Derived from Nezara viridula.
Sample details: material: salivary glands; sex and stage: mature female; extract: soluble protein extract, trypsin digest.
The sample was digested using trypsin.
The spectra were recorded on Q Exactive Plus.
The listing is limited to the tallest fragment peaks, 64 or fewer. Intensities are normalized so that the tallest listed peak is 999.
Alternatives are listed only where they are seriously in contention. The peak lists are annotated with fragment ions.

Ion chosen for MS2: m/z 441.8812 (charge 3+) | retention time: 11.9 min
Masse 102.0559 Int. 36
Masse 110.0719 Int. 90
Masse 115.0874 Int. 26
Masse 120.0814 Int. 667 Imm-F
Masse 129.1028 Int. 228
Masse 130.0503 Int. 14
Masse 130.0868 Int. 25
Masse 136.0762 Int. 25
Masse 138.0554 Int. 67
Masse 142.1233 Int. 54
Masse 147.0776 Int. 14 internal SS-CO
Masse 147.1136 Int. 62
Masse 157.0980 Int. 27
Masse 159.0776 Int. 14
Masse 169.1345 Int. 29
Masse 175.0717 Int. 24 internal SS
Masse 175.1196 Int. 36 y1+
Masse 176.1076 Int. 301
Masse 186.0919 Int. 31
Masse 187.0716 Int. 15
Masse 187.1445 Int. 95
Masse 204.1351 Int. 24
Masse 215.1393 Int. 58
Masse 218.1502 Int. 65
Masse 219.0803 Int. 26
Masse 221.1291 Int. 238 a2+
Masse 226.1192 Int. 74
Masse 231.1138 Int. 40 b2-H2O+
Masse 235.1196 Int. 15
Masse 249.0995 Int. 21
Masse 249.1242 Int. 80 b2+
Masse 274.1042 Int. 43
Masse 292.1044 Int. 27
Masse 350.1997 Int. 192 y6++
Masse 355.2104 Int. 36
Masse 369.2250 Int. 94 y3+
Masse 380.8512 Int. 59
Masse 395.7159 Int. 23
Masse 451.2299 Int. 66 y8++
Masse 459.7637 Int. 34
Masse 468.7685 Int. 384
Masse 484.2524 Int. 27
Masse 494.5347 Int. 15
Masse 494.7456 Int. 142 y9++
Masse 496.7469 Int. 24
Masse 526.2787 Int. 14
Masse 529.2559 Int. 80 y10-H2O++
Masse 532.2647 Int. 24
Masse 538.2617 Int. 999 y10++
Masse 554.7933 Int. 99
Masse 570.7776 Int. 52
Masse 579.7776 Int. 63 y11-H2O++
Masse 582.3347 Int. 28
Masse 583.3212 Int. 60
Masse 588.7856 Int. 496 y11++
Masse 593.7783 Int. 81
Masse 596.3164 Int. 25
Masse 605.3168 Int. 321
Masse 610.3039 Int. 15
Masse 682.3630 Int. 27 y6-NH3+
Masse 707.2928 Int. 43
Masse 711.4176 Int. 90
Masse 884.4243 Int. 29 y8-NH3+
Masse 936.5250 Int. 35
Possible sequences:
#1 FTSSSDSSRPPR, probability 99%
Modified residues: none; Chemical formula: C54H86N18O21; Calculated mass: 1322.6215 Da; Explained intensity: 52%; Bond coverage: 7 of 11; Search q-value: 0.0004; Protein match: HECT-type E3 ubiquitin transferase (NEZAVI_LOCUS8442, A0A9P0MIR2); Location: 1893-1904; Taxon: Nezara viridula; Measured neutral mass: 1322.622 Da